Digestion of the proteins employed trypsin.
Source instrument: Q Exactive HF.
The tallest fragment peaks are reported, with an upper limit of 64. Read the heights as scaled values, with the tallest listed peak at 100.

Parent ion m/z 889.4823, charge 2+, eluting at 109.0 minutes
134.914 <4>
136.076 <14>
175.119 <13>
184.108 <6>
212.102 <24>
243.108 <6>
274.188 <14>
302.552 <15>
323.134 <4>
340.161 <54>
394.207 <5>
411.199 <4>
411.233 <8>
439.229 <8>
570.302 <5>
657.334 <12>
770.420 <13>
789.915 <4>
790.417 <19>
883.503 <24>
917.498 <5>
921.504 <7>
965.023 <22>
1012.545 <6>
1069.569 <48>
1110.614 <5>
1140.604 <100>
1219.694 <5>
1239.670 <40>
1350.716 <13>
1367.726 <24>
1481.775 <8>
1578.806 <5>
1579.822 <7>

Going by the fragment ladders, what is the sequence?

For the precursor at m/z 889.4823 in charge state 2+, the neutral mass is 1776.950 Da.

y series, C-terminal end first, starting from the mass of water plus a proton (19.018):
y1 175.119: +156.101 = R
y 570.302: +395.183 = residues left unassigned
y 657.334: +87.032 = S
y 770.420: +113.086 = L/I
y 883.503: +113.083 = L/I
y 1012.545: +129.042 = E
y 1069.569: +57.024 = G
y 1140.604: +71.035 = A
y 1239.670: +99.066 = V
y 1367.726: +128.056 = Q
y 1481.775: +114.049 = N
Last y ion to MH+: 296.18 = residues left unassigned

Sequence with mass gaps: <296.18>NQVAGELLS<395.183>R. Mass does not tell L from I, so L stands for either.

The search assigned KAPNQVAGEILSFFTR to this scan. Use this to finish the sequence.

296.18: KAP, 296.185 by calculation
395.183: FFT, 395.185 by calculation
The whole peptide comes to 1776.952 Da, against 1776.950 measured.

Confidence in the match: 0.99
Explained peaks:
  175.119 y1
  184.108 internal-PN-CO
  212.102 internal-PN
  243.108 internal-NQ
  340.161 internal-PNQ
  394.207 b4-NH3
  411.199 internal-APNQ
  411.233 b4
  439.229 b9-H2O^2
  570.302 y4
  657.334 y5
  770.420 y6
  789.915 y14^2
  883.503 y7
  1012.545 y8
  1069.569 y9
  1140.604 y10
  1239.670 y11
  1350.716 y12-NH3
  1367.726 y12
  1481.775 y13